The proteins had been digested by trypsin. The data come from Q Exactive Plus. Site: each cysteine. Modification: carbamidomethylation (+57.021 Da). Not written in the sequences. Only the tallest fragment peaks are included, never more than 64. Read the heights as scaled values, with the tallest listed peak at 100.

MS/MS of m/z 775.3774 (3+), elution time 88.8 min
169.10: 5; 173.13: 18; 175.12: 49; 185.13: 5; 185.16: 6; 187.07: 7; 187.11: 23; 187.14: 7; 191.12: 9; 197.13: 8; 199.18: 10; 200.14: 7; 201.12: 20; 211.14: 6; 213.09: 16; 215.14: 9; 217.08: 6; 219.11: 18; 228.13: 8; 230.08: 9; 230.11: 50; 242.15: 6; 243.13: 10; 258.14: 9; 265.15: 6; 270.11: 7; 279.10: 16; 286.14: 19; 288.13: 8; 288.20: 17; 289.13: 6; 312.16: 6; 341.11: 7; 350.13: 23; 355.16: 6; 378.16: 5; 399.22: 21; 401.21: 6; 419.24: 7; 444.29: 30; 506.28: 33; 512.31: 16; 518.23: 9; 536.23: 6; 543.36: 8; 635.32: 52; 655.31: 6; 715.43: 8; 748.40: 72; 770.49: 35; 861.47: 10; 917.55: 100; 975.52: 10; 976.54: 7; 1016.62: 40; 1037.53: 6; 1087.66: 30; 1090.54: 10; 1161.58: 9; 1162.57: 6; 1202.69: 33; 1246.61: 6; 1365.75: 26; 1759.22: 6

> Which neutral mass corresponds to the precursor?
2323.110 Da, the result of (m/z minus 1.00728) times 3.

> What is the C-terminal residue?
Arginine (R)

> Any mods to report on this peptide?
No, there is none to report.

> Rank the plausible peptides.
FASIEEGVNDTADNLLESIMR (secure, 99%)

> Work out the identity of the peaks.
175.12  y1
419.24  y3
506.28  y4
635.32  y5
748.40  y6
861.47  y7
975.52  y8
1090.54  y9
1161.58  y10
219.11  b2
289.13  y2-NH3
288.13  b3-H2O
401.21  b4-H2O
191.12  a2
286.14  EGV internal

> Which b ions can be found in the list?
b2.

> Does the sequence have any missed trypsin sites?
No site was missed.

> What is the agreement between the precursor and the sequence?
Referenced to the computed m/z of 775.3740, the error is +4.4 ppm.

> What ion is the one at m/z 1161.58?
Ion: y10. m/z: 1161.58. Corresponds to the last 10 residues (ADNLLESIMR), charge 1+.